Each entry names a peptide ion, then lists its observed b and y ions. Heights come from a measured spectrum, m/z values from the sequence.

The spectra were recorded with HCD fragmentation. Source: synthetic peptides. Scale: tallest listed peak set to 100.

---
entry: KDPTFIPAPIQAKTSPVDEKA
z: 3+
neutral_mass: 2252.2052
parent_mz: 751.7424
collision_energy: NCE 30
x: [218.150, 244.129, 341.182, 347.193, 400.221, 435.740, 442.230, 462.219, 484.266, 587.309, 589.298, 604.837, 658.341, 692.378, 702.382, 704.403, 727.896, 745.373, 754.927, 776.422, 798.443, 799.435, 832.965, 846.420, 870.472, 906.499, 954.017, 957.023, 974.515, 1005.549, 1018.539, 1045.552, 1063.062, 1080.609, 1173.611, 1208.667, 1279.704, 1383.748, 1551.838]
i: [23.9, 34.3, 7.5, 34.3, 6.0, 4.5, 4.5, 10.5, 7.5, 4.5, 16.4, 4.5, 19.4, 34.3, 53.7, 3.0, 6.0, 10.5, 4.5, 100.0, 4.5, 3.0, 19.4, 19.4, 35.8, 9.0, 16.4, 6.0, 11.9, 28.4, 9.0, 14.9, 4.5, 7.5, 7.5, 3.0, 6.0, 7.5, 14.9]
ion: ["y(2)", "b(2)", "b(3)", "y(3)", "b(7)^2", "b(8)^2", "b(4)", "y(4)", "b(9)^2", "y(11)^2", "b(5)", "b(11)^2", "y(6)", "y(13)^2", "b(6)", "b(13)^2", "y(14)^2", "y(7)", "b(14)^2", "y(15)^2", "b(15)^2", "b(7)", "y(16)^2", "y(8)", "b(8)", "y(17)^2", "b(18)^2", "y(18)^2", "y(9)", "y(19)^2", "b(19)^2", "y(10)", "y(20)^2", "b(10)", "y(11)", "b(11)", "b(12)", "y(13)", "y(15)"]

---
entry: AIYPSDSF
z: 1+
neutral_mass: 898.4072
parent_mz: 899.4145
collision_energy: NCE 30
x: [166.086, 185.128, 253.118, 348.192, 368.145, 455.177, 552.230, 715.293]
i: [2.0, 7.0, 4.0, 3.0, 4.0, 3.0, 100.0, 30.0]
ion: ["y(1)", "b(2)", "y(2)", "b(3)", "y(3)", "y(4)", "y(5)", "y(6)"]

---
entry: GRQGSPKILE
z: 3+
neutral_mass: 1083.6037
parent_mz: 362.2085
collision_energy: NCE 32
x: [148.060, 214.130, 243.625, 261.145, 292.151, 342.188, 356.198, 399.210, 412.741, 486.242, 502.324, 583.295, 599.376, 711.390, 824.474]
i: [85.0, 30.0, 8.8, 15.0, 11.2, 30.0, 11.2, 31.2, 41.3, 100.0, 13.7, 10.0, 28.8, 61.2, 11.2]
ion: ["y(1)", "b(2)", "b(5)^2", "y(2)", "b(6)^2", "b(3)", "b(7)^2", "b(4)", "b(8)^2", "b(5)", "y(4)", "b(6)", "y(5)", "b(7)", "b(8)"]

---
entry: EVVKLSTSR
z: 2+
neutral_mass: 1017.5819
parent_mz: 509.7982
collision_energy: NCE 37
x: [175.119, 229.118, 262.151, 328.187, 346.208, 363.199, 395.743, 445.277, 450.231, 563.315, 569.366, 656.398, 691.410, 790.478, 889.547]
i: [34.0, 34.0, 52.0, 1.0, 21.0, 5.0, 9.0, 3.0, 56.0, 100.0, 2.0, 1.0, 72.0, 47.0, 1.0]
ion: ["y(1)", "b(2)", "y(2)", "b(3)", "y(6)^2", "y(3)", "y(7)^2", "y(8)^2", "y(4)", "y(5)", "b(5)", "b(6)", "y(6)", "y(7)", "y(8)"]

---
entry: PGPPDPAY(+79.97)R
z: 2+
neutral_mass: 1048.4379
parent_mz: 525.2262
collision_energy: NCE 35
x: [155.081, 175.119, 252.134, 293.623, 399.663, 418.149, 448.189, 464.214, 476.700, 489.186, 586.238, 701.265, 798.318, 895.371, 952.392]
i: [24.0, 5.0, 3.0, 5.0, 17.0, 1.0, 58.0, 5.0, 2.0, 1.0, 100.0, 9.0, 41.0, 3.0, 7.0]
ion: ["b(2)", "y(1)", "b(3)", "y(4)^2", "y(6)^2", "y(2)", "y(7)^2", "b(5)", "y(8)^2", "y(3)", "y(4)", "y(5)", "y(6)", "y(7)", "y(8)"]

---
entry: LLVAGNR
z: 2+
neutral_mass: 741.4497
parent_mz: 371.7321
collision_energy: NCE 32
x: [175.119, 227.175, 346.183, 417.220, 516.289, 629.373]
i: [14.0, 26.0, 15.0, 55.0, 100.0, 19.0]
ion: ["y(1)", "b(2)", "y(3)", "y(4)", "y(5)", "y(6)"]

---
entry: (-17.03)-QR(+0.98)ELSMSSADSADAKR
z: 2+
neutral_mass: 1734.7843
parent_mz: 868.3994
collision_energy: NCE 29
x: [175.119, 269.124, 374.251, 398.167, 511.251, 598.283, 613.278, 647.347, 669.820, 734.341, 762.374, 833.411, 920.443, 1007.475, 1138.516, 1225.548]
i: [12.0, 15.0, 15.0, 72.0, 39.0, 15.0, 28.0, 33.0, 14.0, 17.0, 16.0, 37.0, 43.0, 100.0, 62.0, 71.0]
ion: ["y(1)", "b(2)", "y(3)", "b(3)", "b(4)", "b(5)", "y(12)^2", "y(6)", "y(13)^2", "y(14)^2", "y(7)", "y(8)", "y(9)", "y(10)", "y(11)", "y(12)"]

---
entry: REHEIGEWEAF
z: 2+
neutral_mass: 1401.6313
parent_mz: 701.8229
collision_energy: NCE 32
x: [166.086, 237.123, 333.172, 361.683, 423.210, 426.204, 519.244, 552.253, 583.765, 619.283, 665.337, 722.358, 851.401, 1037.480, 1166.522]
i: [64.0, 18.0, 6.0, 9.0, 8.0, 30.0, 28.0, 29.0, 49.0, 9.0, 24.0, 15.0, 100.0, 30.0, 20.0]
ion: ["y(1)", "y(2)", "b(5)^2", "b(6)^2", "b(3)", "b(7)^2", "b(8)^2", "b(4)", "b(9)^2", "b(10)^2", "b(5)", "b(6)", "b(7)", "b(8)", "b(9)"]